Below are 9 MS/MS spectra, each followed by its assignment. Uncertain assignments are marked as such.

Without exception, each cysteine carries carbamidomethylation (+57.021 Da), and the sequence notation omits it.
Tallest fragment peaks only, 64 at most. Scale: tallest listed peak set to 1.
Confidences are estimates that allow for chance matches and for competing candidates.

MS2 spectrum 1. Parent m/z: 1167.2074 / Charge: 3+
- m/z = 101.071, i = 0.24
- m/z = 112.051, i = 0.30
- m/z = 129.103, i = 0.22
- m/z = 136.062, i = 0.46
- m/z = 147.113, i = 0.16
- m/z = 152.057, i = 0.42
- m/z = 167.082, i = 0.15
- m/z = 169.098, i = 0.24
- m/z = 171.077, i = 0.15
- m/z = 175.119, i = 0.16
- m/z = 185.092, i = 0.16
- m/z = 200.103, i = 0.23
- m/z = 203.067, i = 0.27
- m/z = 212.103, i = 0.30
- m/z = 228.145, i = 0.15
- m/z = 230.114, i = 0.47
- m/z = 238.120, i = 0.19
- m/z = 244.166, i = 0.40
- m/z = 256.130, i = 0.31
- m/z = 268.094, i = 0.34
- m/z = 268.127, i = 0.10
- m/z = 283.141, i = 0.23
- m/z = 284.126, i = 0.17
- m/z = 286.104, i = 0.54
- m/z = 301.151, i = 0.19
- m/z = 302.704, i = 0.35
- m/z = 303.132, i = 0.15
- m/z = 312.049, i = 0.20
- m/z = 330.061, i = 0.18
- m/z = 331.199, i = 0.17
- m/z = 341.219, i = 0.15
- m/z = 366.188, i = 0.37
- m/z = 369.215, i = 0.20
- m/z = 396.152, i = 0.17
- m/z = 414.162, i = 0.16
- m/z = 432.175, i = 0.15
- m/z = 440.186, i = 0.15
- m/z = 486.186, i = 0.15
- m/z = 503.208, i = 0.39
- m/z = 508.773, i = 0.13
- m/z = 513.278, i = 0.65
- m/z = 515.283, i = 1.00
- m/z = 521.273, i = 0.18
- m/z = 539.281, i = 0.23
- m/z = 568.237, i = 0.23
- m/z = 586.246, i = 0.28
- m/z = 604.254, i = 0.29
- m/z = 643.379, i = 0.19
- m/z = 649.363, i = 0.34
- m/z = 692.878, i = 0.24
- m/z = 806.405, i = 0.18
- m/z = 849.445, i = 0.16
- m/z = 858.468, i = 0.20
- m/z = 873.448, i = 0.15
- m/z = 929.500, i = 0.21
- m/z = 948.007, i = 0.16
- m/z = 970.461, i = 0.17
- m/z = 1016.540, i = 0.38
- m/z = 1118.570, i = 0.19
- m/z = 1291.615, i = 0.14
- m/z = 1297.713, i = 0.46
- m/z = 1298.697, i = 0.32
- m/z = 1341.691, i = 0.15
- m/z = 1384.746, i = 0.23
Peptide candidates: not identified

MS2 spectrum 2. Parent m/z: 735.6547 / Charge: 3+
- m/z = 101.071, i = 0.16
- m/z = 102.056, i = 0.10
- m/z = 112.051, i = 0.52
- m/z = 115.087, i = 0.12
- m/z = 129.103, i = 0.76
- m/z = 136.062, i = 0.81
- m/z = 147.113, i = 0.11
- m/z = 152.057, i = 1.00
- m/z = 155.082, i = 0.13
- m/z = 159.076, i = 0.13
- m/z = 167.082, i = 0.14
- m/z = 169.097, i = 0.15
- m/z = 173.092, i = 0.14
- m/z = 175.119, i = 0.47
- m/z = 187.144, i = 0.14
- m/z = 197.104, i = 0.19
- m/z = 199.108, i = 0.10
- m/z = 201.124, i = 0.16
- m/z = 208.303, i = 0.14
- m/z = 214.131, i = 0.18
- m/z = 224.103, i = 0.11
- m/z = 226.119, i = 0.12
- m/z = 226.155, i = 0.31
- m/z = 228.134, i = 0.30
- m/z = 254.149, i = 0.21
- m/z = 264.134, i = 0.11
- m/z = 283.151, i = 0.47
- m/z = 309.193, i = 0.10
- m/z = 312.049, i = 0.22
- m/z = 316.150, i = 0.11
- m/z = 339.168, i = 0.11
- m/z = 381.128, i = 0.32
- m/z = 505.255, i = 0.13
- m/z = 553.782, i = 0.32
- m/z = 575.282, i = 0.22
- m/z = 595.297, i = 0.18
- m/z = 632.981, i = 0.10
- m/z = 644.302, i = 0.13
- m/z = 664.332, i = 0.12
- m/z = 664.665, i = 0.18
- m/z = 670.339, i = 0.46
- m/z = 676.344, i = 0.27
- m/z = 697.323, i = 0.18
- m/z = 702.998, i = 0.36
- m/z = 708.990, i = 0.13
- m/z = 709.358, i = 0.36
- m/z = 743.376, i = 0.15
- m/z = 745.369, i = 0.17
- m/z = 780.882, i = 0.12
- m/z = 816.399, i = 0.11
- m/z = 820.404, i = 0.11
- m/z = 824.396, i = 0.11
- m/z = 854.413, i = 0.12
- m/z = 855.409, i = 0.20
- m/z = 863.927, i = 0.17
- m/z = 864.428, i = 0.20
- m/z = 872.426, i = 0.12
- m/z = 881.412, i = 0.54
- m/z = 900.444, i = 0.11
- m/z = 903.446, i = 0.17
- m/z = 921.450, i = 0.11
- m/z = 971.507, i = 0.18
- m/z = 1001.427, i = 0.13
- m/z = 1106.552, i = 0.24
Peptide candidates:
- GRS[Phospho]PGTGPQT[Phospho]PKGDGSFAATR | 0.85
- GRSPGT[Phospho]GPQT[Phospho]PKGDGSFAATR | 0.10
Localization is not certain.
Monoisotopic mass: 2203.9413 Da
Explained peaks, assuming the first:
y(9) 881.41
y(5)(2+) 283.15
y(1) 175.12
y(7) 709.36
prec-H3PO4(3+) 703.00
y(11)(2+) 553.78
b(3) 381.13
y(11) 1106.55
y(18)-H3PO4(2+) M+1 864.43
y(17)-H2O(2+) 855.41
b(2)-NH3 197.10
b(7)-H3PO4 595.30
b(2) 214.13
y(18)-H3PO4(2+) 863.93
imm(Q) 101.07
y(10)(2+) 505.26
y(12)(2+) 644.30
b(10)-H3PO4 1001.43
b(9)-H3PO4 820.40
y(8) 824.40

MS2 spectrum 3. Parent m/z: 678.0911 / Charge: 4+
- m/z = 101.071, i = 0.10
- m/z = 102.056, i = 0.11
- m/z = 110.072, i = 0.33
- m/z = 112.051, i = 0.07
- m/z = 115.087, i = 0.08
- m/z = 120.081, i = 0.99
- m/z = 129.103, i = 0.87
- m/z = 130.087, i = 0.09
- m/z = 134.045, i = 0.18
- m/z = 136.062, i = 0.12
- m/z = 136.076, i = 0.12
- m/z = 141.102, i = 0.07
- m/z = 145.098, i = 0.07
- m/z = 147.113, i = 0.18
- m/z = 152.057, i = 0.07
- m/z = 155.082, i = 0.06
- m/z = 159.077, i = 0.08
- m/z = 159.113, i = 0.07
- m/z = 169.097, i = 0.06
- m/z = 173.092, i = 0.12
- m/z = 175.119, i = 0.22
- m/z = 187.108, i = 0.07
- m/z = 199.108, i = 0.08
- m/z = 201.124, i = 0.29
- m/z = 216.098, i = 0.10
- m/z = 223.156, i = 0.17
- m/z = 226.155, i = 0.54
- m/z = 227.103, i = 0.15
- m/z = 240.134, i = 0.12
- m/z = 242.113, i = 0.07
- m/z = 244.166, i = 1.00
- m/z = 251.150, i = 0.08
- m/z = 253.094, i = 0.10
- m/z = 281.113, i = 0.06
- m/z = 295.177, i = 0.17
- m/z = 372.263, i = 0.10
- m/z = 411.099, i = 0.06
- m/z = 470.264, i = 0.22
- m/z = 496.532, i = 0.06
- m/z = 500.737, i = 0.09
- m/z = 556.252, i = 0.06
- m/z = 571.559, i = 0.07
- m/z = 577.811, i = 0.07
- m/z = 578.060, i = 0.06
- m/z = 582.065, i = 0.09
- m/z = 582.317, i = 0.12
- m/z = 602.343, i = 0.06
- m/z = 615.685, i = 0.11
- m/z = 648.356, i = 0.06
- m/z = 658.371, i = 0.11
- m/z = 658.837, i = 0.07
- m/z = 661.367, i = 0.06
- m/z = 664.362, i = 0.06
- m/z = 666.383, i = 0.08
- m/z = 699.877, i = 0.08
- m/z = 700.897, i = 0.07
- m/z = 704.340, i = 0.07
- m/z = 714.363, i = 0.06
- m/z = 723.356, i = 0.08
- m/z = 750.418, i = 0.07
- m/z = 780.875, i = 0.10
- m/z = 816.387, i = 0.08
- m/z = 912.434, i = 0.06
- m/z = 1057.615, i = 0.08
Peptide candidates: no confident match

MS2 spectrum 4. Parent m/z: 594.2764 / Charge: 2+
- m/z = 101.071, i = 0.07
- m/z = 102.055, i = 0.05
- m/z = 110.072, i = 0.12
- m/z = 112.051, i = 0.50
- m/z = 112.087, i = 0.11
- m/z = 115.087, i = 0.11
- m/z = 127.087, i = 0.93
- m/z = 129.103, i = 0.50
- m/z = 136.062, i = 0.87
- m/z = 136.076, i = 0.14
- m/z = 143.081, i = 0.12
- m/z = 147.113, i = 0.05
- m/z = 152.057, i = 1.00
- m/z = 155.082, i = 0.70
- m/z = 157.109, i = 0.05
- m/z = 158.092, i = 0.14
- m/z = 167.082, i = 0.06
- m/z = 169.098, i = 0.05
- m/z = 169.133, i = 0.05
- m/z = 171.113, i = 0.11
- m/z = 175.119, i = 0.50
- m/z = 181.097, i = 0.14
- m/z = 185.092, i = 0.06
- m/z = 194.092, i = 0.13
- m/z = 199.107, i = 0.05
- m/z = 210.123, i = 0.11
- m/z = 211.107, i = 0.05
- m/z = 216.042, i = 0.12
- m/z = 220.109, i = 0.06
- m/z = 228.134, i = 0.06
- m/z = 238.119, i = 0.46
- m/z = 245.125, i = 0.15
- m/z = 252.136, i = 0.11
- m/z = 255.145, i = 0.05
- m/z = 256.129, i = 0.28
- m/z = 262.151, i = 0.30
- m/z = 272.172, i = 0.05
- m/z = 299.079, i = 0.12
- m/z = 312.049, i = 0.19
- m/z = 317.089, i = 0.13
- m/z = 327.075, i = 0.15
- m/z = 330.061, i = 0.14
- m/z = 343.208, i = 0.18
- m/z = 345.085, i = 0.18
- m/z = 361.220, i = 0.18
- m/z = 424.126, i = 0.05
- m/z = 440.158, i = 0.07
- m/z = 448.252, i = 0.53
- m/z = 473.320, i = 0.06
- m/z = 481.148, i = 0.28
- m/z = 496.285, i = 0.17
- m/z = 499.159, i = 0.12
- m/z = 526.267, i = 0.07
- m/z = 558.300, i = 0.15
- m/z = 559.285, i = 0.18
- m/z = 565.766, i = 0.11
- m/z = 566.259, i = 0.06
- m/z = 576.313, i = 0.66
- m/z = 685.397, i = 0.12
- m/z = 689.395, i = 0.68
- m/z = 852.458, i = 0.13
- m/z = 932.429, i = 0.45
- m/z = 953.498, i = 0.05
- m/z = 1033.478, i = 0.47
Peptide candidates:
- GPTY[Phospho]IQSVSR | 0.95
Monoisotopic mass: 1186.5384 Da
Explained peaks:
a(2) 127.09
b(2) 155.08
y(6) 689.40
y(5) 576.31
y(4) 448.25
y(1) 175.12
y(8) 1033.48
b(3)-H2O 238.12
y(7) 932.43
y(2) 262.15
b(3) 256.13
b(4)-H2O 481.15
y(5)-NH3 559.29
y(3) 361.22
int TY[Phospho] 345.09
y(3)-H2O 343.21
int TY[Phospho]-H2O 327.08
y(2)-NH3 245.13
y(5)-H2O 558.30
int PT-H2O 181.10
imm(Y) 136.08
y(1)-NH3 158.09
int TY[Phospho]-CO 317.09
b(4) 499.16
imm(Y(ph)) 216.04
imm(R-NH3) 112.09
int PT-CO 171.11
y(9)(2+) 565.77
imm(Q) 101.07
a(3) 228.13
y(9)(2+) M+1 566.26
int PT 199.11
y(1)-H2O 157.11

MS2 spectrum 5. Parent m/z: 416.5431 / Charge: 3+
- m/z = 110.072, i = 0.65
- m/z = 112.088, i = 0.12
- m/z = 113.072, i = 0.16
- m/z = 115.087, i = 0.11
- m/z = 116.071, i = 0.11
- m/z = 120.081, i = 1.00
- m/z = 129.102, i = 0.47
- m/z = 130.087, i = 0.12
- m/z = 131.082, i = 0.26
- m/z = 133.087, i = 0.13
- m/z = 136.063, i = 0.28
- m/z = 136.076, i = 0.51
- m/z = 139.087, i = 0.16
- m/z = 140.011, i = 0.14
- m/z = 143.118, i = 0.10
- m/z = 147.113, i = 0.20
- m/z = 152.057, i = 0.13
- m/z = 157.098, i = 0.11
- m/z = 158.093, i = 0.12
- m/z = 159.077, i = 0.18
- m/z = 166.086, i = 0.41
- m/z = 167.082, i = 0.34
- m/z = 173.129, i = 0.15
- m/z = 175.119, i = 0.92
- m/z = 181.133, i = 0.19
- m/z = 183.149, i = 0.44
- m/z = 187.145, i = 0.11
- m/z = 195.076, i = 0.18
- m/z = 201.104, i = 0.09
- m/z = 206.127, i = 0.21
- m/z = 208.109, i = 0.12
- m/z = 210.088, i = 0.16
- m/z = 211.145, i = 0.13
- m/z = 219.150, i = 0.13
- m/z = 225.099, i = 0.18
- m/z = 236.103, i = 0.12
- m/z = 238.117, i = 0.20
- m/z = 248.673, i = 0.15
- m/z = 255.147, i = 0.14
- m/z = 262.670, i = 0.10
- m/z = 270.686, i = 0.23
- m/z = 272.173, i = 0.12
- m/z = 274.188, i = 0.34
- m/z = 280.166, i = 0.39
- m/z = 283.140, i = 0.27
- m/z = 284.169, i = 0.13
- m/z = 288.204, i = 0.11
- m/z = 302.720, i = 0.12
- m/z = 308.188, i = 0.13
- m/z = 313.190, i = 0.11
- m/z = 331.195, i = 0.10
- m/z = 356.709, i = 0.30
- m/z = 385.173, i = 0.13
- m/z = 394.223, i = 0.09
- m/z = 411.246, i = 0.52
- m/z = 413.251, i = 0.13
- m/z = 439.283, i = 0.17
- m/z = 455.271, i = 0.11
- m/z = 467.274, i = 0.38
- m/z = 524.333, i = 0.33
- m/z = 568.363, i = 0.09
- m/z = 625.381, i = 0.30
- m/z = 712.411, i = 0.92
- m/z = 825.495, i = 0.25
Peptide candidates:
- ASS[Phospho]PLSTLHVR | 0.85
- AS[Phospho]SPLSTLHVR | 0.15
Localization is not certain.
Monoisotopic mass: 1246.6071 Da
Explained peaks, assuming the first:
y(6) 712.41
y(1) 175.12
imm(H) 110.07
y(3) 411.25
y(2) 274.19
y(4) 524.33
y(5) 625.38
y(6)(2+) 356.71
a(2) 131.08
y(7) 825.50
y(3)(2+) 206.13
b(2) 159.08
y(8)(3+) 308.19
y(7)(2+) 413.25
y(1)-NH3 158.09
imm(R-NH3) 112.09
y(5)(2+) 313.19
y(4)(2+) 262.67
y(3)-NH3 394.22

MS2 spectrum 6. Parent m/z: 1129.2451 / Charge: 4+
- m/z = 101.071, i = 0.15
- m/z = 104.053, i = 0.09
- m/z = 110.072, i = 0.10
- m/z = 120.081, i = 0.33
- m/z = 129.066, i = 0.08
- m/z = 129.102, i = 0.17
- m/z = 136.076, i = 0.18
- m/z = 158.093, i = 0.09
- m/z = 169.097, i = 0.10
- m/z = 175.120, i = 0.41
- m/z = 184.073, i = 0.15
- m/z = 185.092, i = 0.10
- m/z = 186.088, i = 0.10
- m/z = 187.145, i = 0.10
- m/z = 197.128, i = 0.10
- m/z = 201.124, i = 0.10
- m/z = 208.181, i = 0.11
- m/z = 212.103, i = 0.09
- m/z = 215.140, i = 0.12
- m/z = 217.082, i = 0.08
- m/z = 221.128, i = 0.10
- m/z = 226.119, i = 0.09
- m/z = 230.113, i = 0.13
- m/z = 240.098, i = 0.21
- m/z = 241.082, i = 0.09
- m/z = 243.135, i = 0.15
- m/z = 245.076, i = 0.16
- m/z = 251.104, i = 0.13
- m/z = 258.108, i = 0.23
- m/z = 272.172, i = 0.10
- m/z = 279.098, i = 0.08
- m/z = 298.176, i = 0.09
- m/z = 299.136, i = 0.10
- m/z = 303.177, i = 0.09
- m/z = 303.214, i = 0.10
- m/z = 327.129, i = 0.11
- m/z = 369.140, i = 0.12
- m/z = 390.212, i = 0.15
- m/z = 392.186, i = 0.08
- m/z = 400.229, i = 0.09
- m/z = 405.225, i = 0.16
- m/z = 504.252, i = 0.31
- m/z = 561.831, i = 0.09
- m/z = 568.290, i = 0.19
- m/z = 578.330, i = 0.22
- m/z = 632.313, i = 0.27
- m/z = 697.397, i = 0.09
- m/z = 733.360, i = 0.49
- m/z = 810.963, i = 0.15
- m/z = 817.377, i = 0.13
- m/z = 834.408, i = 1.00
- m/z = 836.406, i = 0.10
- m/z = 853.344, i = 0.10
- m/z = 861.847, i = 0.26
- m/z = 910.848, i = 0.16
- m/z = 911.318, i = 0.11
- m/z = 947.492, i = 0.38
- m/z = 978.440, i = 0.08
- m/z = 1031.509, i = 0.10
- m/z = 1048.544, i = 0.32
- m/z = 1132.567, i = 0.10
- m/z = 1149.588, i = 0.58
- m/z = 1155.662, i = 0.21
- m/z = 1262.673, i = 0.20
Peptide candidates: unassigned

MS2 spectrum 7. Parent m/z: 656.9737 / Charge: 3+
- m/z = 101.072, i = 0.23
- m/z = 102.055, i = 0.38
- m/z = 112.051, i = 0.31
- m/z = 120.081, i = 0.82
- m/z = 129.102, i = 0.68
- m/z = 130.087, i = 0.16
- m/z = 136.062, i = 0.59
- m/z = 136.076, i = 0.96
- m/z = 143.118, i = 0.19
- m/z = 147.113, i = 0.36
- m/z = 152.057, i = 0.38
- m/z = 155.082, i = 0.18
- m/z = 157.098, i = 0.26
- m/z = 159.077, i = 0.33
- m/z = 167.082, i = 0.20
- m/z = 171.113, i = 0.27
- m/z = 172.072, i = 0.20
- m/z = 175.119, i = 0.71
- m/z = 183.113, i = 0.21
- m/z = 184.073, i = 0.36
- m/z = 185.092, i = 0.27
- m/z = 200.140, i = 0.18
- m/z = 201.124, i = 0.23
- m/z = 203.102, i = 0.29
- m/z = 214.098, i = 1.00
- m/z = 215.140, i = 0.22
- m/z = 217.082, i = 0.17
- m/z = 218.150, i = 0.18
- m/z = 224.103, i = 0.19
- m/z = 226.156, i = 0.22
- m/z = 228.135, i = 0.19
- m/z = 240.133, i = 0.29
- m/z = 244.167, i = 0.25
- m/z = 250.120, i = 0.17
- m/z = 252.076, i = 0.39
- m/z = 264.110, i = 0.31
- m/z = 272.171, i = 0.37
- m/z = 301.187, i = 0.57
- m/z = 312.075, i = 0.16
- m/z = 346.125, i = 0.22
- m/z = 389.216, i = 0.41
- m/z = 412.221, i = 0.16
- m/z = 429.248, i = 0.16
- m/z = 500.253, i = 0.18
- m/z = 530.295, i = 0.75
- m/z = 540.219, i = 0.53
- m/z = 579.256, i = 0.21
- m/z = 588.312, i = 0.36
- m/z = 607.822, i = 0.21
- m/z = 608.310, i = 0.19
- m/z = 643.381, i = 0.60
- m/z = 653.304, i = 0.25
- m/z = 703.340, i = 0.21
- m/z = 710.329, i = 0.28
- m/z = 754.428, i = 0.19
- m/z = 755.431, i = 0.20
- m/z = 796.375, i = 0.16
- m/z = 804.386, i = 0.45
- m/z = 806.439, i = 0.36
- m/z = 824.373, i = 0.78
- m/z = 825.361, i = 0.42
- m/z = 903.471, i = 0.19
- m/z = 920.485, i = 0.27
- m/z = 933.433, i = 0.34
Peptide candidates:
- GTSNPAS[Phospho]PSGLNYITQGPK | 0.60
- GTSNPASPS[Phospho]GLNYITQGPK | 0.25
- GTS[Phospho]NPASPSGLNYITQGPK | 0.15
Localization is not certain.
Explained peaks, assuming the first:
imm(Y) 136.08
y(5) 530.30
y(1)-H2O 129.10
y(6) 643.38
y(3) 301.19
y(1) 147.11
y(7) 806.44
b(2) 159.08
y(8) 920.49
y(2) 244.17
imm(Q) 101.07
y(2)-H2O 226.16
y(8)-NH3 903.47
y(4)-NH3 412.22
y(1)-NH3 130.09
y(4) 429.25
y(15)-H2O(2+) 796.38

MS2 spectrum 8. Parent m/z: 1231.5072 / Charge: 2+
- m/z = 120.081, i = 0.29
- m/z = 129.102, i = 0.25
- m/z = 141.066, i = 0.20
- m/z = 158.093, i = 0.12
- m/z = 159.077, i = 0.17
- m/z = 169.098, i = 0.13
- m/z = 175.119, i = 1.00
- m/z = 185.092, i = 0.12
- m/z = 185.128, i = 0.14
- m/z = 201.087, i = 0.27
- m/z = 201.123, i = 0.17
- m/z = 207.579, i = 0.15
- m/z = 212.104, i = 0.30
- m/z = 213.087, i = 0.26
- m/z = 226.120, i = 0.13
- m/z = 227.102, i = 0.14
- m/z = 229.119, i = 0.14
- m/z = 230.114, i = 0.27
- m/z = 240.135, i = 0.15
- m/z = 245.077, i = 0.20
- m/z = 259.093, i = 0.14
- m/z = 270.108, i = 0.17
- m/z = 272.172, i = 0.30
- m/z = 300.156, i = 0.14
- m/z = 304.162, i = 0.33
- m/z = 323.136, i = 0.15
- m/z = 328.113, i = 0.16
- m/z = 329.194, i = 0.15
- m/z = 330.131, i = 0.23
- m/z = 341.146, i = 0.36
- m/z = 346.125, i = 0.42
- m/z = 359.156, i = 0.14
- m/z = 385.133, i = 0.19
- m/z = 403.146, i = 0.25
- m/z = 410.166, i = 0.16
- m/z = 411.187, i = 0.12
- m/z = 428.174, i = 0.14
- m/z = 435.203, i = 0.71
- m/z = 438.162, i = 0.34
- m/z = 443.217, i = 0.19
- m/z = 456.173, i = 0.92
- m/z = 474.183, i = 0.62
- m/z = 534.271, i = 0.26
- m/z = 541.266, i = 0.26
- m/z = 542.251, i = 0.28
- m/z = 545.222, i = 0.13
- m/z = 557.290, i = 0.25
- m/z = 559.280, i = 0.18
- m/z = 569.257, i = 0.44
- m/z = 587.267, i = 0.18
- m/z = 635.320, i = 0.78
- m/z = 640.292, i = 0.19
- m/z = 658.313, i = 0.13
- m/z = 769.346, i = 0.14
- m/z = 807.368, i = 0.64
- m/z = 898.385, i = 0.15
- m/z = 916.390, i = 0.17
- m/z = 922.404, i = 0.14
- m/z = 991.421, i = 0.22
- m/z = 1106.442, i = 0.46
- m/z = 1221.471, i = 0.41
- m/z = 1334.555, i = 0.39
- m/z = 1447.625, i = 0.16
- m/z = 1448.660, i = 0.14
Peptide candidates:
- AGTEDIAEEILDDS[Phospho]DGDTVMER with an M+1 precursor | 0.99
Monoisotopic mass: 2459.9887 Da
Explained peaks:
y(1) 175.12
b(5)-H2O 456.17
y(5) 635.32
y(3) 435.20
y(7) 807.37
b(5) 474.18
y(10)-H3PO4 1106.44
b(6)-H2O 569.26
int TED 346.13
y(11)-H3PO4 1221.47
y(12)-H3PO4 1334.56
b(4)-H2O 341.15
y(2) 304.16
b(3)-H2O 212.10
b(3) 230.11
int AE 201.09
y(4) 534.27
int GTED 403.15
int AEE 330.13
y(9)-H3PO4 991.42
int ED 245.08
int GT-H2O 141.07
int IAEE 443.22
b(7)-H2O 640.29
b(6) 587.27
a(6) 559.28
b(9) 916.39
int GT 159.08
int TV 201.12
int TED-H2O 328.11
y(13)-H3PO4 1447.63
b(9)-H2O 898.39
int EE 259.09
int IA 185.13
b(4) 359.16
int DI 229.12
int DIA 300.16
y(1)-NH3 158.09

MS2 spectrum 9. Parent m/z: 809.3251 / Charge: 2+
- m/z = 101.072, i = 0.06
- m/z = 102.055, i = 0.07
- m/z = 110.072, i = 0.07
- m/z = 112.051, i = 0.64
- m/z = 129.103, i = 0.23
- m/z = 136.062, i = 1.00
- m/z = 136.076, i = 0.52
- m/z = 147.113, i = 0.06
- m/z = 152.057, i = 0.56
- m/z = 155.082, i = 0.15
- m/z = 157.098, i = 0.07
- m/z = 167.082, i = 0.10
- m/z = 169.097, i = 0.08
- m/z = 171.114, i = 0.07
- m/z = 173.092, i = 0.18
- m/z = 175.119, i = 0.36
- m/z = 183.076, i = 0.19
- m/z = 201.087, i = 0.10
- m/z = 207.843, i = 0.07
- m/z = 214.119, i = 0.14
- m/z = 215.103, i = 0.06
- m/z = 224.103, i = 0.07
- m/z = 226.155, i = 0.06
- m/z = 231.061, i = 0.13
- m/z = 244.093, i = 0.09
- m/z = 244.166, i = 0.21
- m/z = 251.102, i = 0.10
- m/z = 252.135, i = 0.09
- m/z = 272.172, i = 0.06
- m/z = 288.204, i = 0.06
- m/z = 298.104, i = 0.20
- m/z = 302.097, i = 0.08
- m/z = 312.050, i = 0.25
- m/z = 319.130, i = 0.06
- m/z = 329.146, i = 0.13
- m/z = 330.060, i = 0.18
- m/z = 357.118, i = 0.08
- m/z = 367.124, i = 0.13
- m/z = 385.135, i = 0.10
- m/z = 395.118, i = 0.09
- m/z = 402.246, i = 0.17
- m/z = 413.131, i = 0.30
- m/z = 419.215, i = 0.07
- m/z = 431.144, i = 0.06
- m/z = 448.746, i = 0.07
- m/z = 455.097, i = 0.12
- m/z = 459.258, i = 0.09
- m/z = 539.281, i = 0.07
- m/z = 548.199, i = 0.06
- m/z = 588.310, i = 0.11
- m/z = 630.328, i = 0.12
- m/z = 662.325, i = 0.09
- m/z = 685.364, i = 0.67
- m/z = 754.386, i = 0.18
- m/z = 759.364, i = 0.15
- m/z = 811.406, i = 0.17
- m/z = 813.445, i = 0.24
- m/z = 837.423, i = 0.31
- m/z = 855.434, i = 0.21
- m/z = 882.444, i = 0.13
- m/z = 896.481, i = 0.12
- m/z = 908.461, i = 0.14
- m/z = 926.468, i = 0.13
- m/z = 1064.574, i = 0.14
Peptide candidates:
- EADDYATS[Phospho]PGENIR | 0.95
Monoisotopic mass: 1616.6356 Da
Explained peaks:
y(6) 685.36
imm(Y) 136.08
y(1) 175.12
b(4)-H2O 413.13
y(8)-H3PO4 855.43
b(3)-H2O 298.10
b(2)-H2O 183.08
y(7)-H3PO4 754.39
a(2) 173.09
y(3) 402.25
y(9)-H3PO4 926.47
y(5) 588.31
b(2) 201.09
int ADD 302.10
a(1) 102.06
y(2) 288.20
b(4) 431.14

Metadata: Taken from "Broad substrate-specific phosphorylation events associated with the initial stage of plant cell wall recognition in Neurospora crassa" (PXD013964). Sampled organism(s): Neurospora crassa. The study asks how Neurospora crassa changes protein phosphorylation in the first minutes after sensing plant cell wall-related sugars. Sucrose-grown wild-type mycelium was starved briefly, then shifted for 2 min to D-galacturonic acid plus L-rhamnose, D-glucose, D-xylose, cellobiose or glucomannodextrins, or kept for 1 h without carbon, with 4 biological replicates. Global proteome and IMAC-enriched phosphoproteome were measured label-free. Mass spectrometer used: Q Exactive.